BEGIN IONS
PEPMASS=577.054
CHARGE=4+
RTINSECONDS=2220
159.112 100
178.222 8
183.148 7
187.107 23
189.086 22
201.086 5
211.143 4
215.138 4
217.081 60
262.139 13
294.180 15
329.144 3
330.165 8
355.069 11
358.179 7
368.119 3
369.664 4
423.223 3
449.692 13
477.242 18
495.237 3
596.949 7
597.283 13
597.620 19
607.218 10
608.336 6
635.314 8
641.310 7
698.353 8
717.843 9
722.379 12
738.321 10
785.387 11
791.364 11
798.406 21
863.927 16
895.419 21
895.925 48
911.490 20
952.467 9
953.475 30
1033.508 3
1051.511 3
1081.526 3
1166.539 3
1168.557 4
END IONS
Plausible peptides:
#1 AAAERLDALLAEQPASAEVSHR (fairly confident, 90%)
Mods: none; Bonds covered: 7 of 21; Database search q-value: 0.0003; Protein's organism: Mycolicibacterium smegmatis; Neutral mass: 2304.187 Da
Assigned peaks:
| m/z | ion |
|---|---|
| 698.353 | y6 |
| 785.387 | y7 |
| 953.475 | y9 |
| 477.242 | y9²⁺ |
| 1081.526 | y10 |
| 641.310 | y12²⁺ |
| 798.406 | b8 |
| 911.490 | b9 |
| 597.283 | y11-NH3²⁺ |
| 329.144 | int AEQ |

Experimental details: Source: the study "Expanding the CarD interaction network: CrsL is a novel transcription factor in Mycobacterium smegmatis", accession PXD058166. The sample analysed here came from Mycolicibacterium smegmatis. Sample conditions: material: cells; genotype: ApeB-FLAG; treatment: anhydrotetracycline induction; dose: 10 ng/mL anhydrotetracycline; time: stationary phase (24 h); medium: Middlebrook 7H9 with 0.2% glycerol and 0.05% Tween 80; extract: anti-FLAG immunoprecipitation eluate. The sample was digested using trypsin. MS2 spectra: HCD, acquired on Orbitrap Fusion Lumos.